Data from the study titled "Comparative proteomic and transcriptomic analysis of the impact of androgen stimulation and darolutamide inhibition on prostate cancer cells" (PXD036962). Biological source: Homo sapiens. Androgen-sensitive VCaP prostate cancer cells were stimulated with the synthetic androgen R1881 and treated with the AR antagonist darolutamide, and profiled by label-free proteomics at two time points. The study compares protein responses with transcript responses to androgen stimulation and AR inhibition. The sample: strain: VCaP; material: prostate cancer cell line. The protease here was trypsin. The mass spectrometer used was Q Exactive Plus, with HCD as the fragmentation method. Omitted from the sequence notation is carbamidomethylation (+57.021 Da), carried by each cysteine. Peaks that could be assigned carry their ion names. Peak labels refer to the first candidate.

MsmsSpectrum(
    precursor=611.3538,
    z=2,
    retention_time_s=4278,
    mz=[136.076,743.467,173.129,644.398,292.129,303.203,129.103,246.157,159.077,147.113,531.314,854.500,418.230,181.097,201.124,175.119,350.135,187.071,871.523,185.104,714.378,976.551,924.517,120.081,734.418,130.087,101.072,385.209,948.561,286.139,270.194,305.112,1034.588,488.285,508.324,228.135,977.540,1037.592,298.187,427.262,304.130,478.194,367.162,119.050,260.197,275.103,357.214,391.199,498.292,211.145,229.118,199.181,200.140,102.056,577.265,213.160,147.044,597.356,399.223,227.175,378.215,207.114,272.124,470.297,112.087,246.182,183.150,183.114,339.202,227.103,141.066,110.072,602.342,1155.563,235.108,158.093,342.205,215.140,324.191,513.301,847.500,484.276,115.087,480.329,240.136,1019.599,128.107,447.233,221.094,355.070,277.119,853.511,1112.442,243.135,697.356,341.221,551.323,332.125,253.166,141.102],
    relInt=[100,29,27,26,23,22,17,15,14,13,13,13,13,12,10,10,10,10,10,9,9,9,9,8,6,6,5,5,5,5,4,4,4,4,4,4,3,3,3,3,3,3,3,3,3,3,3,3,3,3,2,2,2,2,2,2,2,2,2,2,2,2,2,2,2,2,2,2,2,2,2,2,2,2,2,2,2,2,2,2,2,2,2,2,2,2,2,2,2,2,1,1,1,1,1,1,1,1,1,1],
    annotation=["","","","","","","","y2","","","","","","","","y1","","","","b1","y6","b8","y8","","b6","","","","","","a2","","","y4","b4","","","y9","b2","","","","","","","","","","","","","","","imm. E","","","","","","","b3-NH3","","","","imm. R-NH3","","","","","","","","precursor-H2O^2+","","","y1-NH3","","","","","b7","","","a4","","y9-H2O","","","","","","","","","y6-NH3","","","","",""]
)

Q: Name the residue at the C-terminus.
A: That is arginine (R).

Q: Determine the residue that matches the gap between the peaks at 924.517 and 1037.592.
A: The gap equals 113.075 and corresponds to leucine or isoleucine (L/I), which has a residue mass of 113.084.

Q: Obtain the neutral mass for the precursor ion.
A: 1220.693 Da, which is the difference m/z − 1.00728 multiplied by 2.

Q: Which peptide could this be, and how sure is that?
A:
1) (fo)-RIPIPELEAR (0.85)

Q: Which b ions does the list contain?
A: b1, b2, b4, b6, b7 and b8.

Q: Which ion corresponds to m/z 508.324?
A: m/z: 508.324 | Ion: b4 | Description: the first 4 residues (RIPI), charge 1+

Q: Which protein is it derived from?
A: Mitochondrial-processing peptidase subunit beta (PMPCB, O75439), residues 432 to 441.